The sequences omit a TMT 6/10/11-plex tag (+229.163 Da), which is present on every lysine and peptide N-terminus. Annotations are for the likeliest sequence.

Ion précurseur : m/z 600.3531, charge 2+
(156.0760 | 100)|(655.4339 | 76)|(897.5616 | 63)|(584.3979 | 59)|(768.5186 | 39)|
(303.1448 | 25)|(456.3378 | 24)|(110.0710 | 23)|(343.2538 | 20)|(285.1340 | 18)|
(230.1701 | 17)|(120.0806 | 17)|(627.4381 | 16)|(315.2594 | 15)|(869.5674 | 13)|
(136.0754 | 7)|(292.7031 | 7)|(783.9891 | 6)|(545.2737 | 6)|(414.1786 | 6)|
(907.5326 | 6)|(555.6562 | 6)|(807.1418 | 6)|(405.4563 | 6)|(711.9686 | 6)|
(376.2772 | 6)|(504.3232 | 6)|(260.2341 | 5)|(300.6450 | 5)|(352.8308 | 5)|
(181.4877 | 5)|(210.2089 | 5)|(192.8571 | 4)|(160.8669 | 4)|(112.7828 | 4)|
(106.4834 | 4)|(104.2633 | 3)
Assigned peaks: 156.08: y1 +H | 303.14: y2 +F | 545.27: y4 +LE | 343.25: b1 +I | 456.34: b2 +L | 584.40: b3 +Q | 655.43: b4 +A | 768.52: b5 +L | 897.56: b6 +E | 285.13: y2-H2O | 414.18: y3-H2O | 315.26: a1 | 627.44: a4 | 869.57: a6 | 110.07: H immonium | 120.08: F immonium | 230.17: whole tag
Best candidate: ILQALEFH
Confidence: 0.99
Not ruled out: -
Mods: only the fixed ones
Theoretical neutral mass: 1198.6913 Da
Explained intensity: 84%
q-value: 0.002
Species: Canis lupus
Neutral mass: 1198.692 Da
Termini: one end was not made by the enzyme

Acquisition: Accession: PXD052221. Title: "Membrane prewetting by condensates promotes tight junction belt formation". Source organism: Canis lupus familiaris. Sample details: strain: MDCK-II. The digest was prepared with trypsin. The instrument was Orbitrap Fusion Lumos.